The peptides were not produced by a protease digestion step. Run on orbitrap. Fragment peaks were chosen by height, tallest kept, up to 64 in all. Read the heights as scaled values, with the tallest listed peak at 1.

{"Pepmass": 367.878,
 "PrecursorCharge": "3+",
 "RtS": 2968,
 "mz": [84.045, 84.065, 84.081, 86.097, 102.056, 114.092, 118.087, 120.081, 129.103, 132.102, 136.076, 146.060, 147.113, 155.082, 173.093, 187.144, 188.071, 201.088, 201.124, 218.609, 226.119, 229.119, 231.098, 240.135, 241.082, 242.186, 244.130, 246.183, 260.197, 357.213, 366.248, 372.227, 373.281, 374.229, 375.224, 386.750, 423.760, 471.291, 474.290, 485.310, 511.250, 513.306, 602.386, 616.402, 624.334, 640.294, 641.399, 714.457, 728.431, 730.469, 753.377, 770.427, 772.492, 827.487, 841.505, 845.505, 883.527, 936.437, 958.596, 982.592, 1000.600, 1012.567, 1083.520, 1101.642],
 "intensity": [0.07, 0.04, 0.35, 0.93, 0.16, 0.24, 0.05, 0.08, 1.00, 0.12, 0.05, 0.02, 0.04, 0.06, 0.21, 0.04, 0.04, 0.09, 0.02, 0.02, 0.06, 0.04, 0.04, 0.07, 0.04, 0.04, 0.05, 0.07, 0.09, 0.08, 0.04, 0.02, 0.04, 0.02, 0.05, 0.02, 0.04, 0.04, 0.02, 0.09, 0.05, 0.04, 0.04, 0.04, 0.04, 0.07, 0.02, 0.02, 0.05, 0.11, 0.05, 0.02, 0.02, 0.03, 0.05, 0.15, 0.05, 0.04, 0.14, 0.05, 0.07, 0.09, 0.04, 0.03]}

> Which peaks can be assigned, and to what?
y1	132.102
y2	260.197
y3	373.281
y3++	187.144
y5	616.402
y7	772.492
y7++	386.750
b2	201.088
y1-H2O	114.092
y2-H2O	242.186
y8-H2O	883.527
y9-H2O	1012.567
a2	173.093
internal KDL	357.213
internal KDLK	485.310
immonium E-H2O	84.045
immonium K-NH3	84.081
immonium L/I	86.097
immonium E	102.056

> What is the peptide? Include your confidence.
AEEGVKDLKI (prob. 0.99)

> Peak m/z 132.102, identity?
The peak at m/z 132.102 is y1: the last residue (I), charge 1+.

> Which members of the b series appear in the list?
b2.